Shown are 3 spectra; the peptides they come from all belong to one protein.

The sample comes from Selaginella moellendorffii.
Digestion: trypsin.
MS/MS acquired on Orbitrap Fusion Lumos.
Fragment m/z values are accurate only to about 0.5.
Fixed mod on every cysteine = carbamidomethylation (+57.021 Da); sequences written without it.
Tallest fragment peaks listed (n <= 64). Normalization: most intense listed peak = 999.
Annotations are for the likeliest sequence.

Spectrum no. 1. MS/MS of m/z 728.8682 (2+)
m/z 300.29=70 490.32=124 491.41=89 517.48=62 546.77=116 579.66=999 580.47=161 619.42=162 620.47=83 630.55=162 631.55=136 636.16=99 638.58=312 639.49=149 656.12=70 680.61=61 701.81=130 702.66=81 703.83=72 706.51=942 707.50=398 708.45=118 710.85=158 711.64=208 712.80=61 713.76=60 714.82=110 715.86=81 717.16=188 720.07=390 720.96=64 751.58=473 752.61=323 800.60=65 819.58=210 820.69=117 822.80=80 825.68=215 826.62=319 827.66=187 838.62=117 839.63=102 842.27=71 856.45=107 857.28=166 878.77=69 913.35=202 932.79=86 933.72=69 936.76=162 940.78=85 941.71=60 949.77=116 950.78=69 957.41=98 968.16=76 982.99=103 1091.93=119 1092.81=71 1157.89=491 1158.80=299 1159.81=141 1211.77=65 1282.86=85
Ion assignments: {"y4": 490.32, "y5 +E": 619.42, "y6 +S": 706.51, "y7 +L": 819.58, "y8 +L": 932.79, "y10 +PQ": 1157.89, "y10^2+": 579.66, "y11^2+ +L": 636.16, "b3 +[Acetyl]-GSL": 300.29, "b6 +PQL": 638.58, "b7 +L": 751.58, "b8 +S": 838.62, "b11 +EDE": 1211.77, "b12 +A": 1282.86, "b9-18": 949.77, "p-18^2+": 720.07, "b6 iso1": 639.49, "y6 iso1": 707.50, "y7 iso1": 820.69, "y10 iso1": 1158.80}
Match: [Acetyl]-GSLPQLLSEDEAR
How sure: high

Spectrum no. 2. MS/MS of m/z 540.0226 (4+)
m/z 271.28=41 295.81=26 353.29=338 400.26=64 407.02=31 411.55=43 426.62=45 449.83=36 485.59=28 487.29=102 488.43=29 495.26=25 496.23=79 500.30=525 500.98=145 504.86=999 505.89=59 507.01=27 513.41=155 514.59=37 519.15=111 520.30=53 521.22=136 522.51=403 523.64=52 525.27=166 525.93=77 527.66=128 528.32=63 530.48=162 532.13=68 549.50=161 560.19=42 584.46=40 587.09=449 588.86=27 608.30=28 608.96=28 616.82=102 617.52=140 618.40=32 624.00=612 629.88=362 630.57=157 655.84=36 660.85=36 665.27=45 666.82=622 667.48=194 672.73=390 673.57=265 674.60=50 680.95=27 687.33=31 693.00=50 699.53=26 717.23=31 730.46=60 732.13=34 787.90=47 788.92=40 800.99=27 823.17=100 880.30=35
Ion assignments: {"y11^2+": 616.82, "y13^3+ +II": 487.29, "y14^3+ +D": 525.27, "y16^3+ +IA": 587.09, "y17^3+ +E": 629.88, "y18^3+ +Q": 672.73, "b3 +AAQ": 271.28, "b4 +E": 400.26, "b12^2+": 617.52, "b5 or y4": 513.41, "y15^2+ or b16^2+": 823.17}
Match: AAQEIADIINGHINPSKDNH
How sure: high

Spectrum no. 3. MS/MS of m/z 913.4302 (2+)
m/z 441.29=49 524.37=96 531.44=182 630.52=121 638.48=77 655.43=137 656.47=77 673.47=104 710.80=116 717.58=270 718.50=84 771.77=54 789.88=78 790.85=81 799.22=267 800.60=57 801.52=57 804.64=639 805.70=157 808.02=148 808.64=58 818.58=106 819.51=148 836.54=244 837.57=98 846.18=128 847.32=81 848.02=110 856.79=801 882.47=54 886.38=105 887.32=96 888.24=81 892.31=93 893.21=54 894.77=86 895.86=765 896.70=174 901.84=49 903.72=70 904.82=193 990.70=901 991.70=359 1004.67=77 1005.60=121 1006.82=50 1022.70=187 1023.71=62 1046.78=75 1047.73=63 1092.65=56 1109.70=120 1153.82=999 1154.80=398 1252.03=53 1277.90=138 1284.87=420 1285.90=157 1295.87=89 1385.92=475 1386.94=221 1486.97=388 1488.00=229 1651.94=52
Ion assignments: {"y4": 531.44, "y5 +V": 630.52, "y6 +S": 717.58, "y7 +S": 804.64, "y8 +W": 990.70, "y9 +Y": 1153.82, "y10 +M": 1284.87, "y11 +T": 1385.92, "y12 +T": 1486.97, "y13^2+ +Q": 808.02, "y14^2+ +P": 856.79, "b4": 441.29, "b6 +TM": 673.47, "b7 +Y": 836.54, "b8 +W": 1022.70, "b9 +S": 1109.70, "b11 +SV": 1295.87, "b14 +NLE": 1651.94, "y13-18^2+": 799.22, "b5-18": 524.37, "b6-18": 655.43, "b7-18": 818.58, "b7-17": 819.51, "b8-18": 1004.67, "b8-17": 1005.60, "b9-17": 1092.65, "p-18^2+": 904.82, "y6 iso1": 718.50, "y7 iso1": 805.70, "b7 iso1": 837.57, "y8 iso1": 991.70, "b8 iso1": 1023.71, "y9 iso1": 1154.80, "y10 iso1": 1285.90, "y11 iso1": 1386.94, "y12 iso1": 1488.00}
Match: NPQTTMYWSSVNLER
How sure: high

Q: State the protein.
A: Uncharacterized protein (SELMODRAFT_428388, D8T2M9).

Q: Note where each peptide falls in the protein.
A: GSLPQLLSEDEAR (2-14), NPQTTMYWSSVNLER (205-219), AAQEIADIINGHINPSKDNH (260-279).

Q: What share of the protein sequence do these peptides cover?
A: 48 of 279 amino acid residues (17%).